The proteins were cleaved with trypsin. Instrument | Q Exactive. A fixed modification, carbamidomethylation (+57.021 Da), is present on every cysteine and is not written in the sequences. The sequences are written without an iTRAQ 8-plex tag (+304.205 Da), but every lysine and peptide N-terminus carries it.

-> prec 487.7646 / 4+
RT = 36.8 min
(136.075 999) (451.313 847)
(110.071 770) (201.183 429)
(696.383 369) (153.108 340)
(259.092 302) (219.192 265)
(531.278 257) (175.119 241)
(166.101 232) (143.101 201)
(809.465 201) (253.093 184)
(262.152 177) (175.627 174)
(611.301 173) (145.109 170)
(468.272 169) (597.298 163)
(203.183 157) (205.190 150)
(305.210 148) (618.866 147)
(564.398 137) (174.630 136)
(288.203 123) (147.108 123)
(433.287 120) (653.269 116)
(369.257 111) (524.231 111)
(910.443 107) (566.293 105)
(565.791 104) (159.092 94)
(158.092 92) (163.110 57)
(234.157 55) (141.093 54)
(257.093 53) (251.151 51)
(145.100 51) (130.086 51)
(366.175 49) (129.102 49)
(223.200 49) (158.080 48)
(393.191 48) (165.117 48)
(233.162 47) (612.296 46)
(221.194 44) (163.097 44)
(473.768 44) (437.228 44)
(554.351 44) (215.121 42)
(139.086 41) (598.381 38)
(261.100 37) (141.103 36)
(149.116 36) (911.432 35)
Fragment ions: 451.313 [y1+ +K]; 564.398 [y2+ +L]; 468.272 [b1+ +Y]; 696.383 [b3+ +LD]; 809.465 [b4+ +L]; 473.768 [b5++ +H]; 531.278 [b6++ +D]; 366.175 [int(DLH)]; 110.071 [H immonium]; 136.075 [Y immonium]; 305.210 [cleaved tag]
Putative peptide: YLDLHDCYLK
P(correct): 0.99
PTMs: only the fixed ones; Chemical formula: C75[13C]14H138N20[15N]2O24S; Calculated monoisotopic mass: 1947.0385 Da; Matched intensity: 40%